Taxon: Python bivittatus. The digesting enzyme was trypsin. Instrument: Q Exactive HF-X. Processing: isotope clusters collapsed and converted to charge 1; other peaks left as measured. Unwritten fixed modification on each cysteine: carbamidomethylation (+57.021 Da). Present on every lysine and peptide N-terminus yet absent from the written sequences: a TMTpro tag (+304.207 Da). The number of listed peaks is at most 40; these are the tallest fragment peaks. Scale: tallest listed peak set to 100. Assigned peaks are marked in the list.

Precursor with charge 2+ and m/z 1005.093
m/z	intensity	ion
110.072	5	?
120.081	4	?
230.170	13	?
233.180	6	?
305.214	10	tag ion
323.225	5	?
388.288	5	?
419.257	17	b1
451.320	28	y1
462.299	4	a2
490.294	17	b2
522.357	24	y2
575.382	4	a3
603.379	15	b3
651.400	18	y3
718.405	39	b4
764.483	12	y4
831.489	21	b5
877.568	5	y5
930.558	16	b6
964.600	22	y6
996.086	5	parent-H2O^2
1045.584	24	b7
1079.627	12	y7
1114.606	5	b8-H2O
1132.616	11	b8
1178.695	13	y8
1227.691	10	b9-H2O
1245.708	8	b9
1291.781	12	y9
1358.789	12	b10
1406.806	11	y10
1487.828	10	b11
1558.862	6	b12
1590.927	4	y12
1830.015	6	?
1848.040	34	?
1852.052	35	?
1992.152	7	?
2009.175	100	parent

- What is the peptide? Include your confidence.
  NAIDIVDSLLEAK [0.99]

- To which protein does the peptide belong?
  Carboxypeptidase (SCPEP1, A0A9F3QU40), residues 340 to 352.

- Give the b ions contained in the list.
  b1, b2, b3, b4, b5, b6, b7, b8, b9, b10, b11 and b12.

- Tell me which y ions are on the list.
  y1, y2, y3, y4, y5, y6, y7, y8, y9, y10 and y12.

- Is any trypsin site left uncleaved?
  There are none.